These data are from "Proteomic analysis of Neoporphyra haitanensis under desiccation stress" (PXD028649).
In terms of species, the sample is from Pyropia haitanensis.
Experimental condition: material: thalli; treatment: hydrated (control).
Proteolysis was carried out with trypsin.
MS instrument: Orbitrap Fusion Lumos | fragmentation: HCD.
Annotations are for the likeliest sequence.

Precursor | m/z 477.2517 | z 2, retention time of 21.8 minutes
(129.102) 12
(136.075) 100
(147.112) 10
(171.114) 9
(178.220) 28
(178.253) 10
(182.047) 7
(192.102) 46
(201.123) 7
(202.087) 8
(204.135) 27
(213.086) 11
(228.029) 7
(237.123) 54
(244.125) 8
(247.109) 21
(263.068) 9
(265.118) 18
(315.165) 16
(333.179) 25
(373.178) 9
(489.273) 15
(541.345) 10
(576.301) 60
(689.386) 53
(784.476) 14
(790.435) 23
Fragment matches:
  147.112 y1 +K
  204.135 y2 +G
  333.179 y3 +E
  489.273 y5 +GV
  576.301 y6 +S
  689.386 y7 +L
  790.435 y8 +T
  265.118 b2 +YT
  129.102 y1-H2O
  315.165 y3-H2O
  247.109 b2-H2O
  237.123 a2
  201.123 int LS
  136.075 immonium Y
ID: YTLSGVEGK
Confidence in the match: almost certain
Other possibilities: nothing close
Calculated mass: 952.4866 Da | Mass error: +2.4 ppm | Bonds covered: 7 of 8 | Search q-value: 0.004